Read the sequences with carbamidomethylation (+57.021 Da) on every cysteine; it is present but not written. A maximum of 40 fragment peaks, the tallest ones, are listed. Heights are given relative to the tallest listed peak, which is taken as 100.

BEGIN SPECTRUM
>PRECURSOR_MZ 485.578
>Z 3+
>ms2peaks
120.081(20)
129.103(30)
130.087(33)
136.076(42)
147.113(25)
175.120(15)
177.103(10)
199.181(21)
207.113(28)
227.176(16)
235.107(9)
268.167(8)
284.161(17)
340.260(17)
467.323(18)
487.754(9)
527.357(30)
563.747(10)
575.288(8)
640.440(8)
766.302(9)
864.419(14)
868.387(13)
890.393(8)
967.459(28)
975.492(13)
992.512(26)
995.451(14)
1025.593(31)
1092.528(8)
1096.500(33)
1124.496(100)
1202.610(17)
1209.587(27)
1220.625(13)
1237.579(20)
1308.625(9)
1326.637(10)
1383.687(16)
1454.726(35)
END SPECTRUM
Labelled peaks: {"y1 +K": 147.113, "y11": 1220.625, "y12 +Y": 1383.687, "b2 +AY": 235.107, "b9": 995.451, "b10 +E": 1124.496, "b11 +L": 1237.579, "b12 +A": 1308.625, "y1-H2O": 129.103, "y1-NH3": 130.087, "y11-H2O": 1202.610, "a2": 207.113, "a9": 967.459, "a10": 1096.500, "a11": 1209.587, "parent": 1454.726, "immonium Y": 136.076}
Hits:
* AYLDGPQIVELAK with a calcium ion in place of two protons (+37.947 Da) (unlocalised)	probable
From protein: Uncharacterized protein (SMACR_01282, A0A8S8ZXI4); Position in protein: 107-119; Measured neutral mass: 1453.712 Da

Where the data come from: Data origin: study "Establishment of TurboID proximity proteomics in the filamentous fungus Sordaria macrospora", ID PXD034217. The origin of the sample is Sordaria macrospora. Experimental condition: material: mycelium; medium: Sordaria Westergaard's medium with 50 nM biotin and 40 mg/L arginine; time: 4 days growth; treatment: biotin boost 10 µM, 30 min; extract: biotin affinity purification (Strep-Tactin). The proteins underwent trypsin digestion. The instrument was Q Exactive HF. Fragments with a clear isotope pattern were recalculated as singly charged ions.